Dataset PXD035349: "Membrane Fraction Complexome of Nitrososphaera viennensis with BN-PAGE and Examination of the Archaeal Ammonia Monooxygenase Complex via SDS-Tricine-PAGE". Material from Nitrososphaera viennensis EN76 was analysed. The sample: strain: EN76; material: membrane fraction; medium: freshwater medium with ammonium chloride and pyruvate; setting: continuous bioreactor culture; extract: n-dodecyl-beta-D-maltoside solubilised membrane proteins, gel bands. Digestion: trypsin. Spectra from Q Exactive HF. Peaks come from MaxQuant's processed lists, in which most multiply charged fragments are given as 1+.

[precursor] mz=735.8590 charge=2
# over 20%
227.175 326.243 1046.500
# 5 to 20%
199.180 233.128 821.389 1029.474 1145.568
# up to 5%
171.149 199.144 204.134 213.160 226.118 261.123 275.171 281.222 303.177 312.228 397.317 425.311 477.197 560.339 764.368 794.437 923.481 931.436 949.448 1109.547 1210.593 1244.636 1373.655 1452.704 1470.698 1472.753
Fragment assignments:
y2 204.134
a2 233.128
b2 261.123
y3 275.171
b4 477.197
y6 560.339
y8 794.437
y9 923.481
y11 1109.547
y12 1210.593
y13 1373.655
Match: PYTDAESFTAIAGK, 90%
Modified residues: none
Chemical formula: C66H99N15O23
Precursor mass error: -0.3 ppm
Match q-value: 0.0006
Source protein: Blue (type 1) copper domain-containing protein (NVIE_024190, A0A060HJE2)
Position in protein: 141-154
Organism: Nitrososphaera viennensis